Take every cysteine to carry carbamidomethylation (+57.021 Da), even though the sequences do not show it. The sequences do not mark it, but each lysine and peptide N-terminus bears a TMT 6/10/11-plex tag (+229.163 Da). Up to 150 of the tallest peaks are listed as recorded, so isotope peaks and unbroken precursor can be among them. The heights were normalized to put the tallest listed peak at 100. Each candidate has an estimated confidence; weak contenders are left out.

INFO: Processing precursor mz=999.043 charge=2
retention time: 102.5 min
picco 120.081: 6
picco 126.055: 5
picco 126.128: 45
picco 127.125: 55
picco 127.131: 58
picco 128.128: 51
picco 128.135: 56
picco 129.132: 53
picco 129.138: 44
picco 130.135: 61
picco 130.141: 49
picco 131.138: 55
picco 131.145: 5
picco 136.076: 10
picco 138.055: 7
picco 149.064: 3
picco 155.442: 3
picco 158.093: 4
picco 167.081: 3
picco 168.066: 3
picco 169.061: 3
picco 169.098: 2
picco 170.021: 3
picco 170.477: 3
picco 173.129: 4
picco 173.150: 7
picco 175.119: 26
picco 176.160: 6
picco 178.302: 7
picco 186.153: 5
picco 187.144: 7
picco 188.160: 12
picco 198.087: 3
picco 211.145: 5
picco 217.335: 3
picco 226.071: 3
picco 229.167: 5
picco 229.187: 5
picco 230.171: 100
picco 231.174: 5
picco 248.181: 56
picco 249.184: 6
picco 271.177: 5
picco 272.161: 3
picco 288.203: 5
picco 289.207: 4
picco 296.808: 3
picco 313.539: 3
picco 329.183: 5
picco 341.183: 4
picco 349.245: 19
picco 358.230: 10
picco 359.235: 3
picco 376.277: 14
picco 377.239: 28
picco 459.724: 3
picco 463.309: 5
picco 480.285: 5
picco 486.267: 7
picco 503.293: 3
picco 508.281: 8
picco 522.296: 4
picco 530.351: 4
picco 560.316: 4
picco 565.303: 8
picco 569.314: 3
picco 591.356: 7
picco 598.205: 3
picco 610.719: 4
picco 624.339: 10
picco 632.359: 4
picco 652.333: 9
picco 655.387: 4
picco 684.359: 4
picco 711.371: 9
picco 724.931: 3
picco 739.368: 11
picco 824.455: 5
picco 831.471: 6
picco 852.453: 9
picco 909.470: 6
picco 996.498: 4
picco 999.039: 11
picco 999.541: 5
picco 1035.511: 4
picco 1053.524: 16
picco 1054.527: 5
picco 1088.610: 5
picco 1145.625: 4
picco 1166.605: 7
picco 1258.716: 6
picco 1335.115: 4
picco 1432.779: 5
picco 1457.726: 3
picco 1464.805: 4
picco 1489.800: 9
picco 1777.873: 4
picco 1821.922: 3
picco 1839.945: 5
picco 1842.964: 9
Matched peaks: imm(F) at 120.081; reporter at 126.128; reporter at 127.125; reporter at 127.131; reporter at 128.128; reporter at 128.135; reporter at 129.132; reporter at 129.138; reporter at 130.135; reporter at 130.141; reporter at 131.138; reporter at 131.145; y1-NH3 at 158.093; y1 at 175.119; tag ion at 230.171; tag ion M+1 at 231.174; y2-NH3 at 271.177; internal LGT at 272.161; y2 at 288.203; internal NTI at 329.183; a1 at 349.245; b1 at 377.239; a2 at 480.285; y4-NH3 at 486.267; y4 at 503.293; b2 at 508.281; y5 at 560.316; b3 at 565.303; a4 at 624.339; b4 at 652.333; y6-H2O at 655.387; a5 at 711.371; b5 at 739.368; a6 at 824.455; y8 at 831.471; b6 at 852.453; b7 at 909.470; b8 at 996.498; p^2 at 999.039; p^2 M+1 at 999.541; b9-H2O at 1035.511; b9 at 1053.524; b9 M+1 at 1054.527; y11 at 1088.610; y12 at 1145.625; b10 at 1166.605; y13 at 1258.716; y15 at 1432.779; y16 at 1489.800
Peptide call: FMGSSLGSGLGTLGNTIR - 99%
Theoretical neutral mass: 1996.0615 Da | Intensity explained: 76% | Bonds covered: 14 of 17 | Neutral mass: 1996.071 Da | Order taken from the database: G11-L13, N15-T16

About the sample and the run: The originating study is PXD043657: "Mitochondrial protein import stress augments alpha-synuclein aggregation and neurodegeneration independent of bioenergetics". Sample source (organism): Mus musculus. Sample conditions: material: spinal cord, Triton X-100 insoluble fraction; extract: 0.5% Triton X-100 insoluble fraction. Proteolysis: trypsin. Instrument used: Orbitrap Fusion Lumos.